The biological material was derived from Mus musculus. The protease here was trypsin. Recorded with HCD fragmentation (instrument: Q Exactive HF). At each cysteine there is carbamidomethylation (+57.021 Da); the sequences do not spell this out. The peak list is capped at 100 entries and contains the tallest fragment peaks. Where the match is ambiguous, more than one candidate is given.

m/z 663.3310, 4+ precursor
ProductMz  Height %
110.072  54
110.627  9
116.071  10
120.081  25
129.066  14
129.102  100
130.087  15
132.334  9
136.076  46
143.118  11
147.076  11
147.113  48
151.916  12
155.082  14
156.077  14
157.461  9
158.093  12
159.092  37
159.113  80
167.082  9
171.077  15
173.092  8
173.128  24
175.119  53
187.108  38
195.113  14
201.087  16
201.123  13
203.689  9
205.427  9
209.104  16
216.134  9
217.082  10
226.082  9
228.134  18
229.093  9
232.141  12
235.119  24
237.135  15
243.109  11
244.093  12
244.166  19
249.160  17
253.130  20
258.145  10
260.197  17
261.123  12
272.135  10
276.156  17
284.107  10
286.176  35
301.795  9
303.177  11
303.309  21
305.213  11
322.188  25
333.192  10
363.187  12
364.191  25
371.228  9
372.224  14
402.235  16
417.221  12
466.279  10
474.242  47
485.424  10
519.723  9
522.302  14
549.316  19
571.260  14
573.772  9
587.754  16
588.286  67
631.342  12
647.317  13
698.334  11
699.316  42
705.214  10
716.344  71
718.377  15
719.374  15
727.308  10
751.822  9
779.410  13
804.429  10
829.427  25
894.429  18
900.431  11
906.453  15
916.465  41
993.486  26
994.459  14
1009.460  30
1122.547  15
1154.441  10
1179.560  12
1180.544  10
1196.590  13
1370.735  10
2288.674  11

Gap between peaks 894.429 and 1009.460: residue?
Delta = 115.031; match: aspartate (D) (residue mass 115.027).

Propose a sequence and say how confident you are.
SVVVHAGEDDLGKGGNQASLQNGNAGR, 99%

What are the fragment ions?
110.072: immonium H, 158.093: y1-NH3, 159.113: a2, 175.119: y1, 187.108: b2, 229.093: internal GGN, 232.141: y2, 243.109: internal GNA, 286.176: b3, 303.177: y3, 417.221: y4, 474.242: y5, 522.302: b5, 571.260: y6-NH3, 588.286: y6, 699.316: y7-NH3, 716.344: y7, 779.410: b8, 829.427: y8, 894.429: b9, 916.465: y9, 1009.460: b10, 1122.547: b11, 1179.560: b12

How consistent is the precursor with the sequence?
The m/z should be 663.3287 in theory, so the error is +3.5 ppm.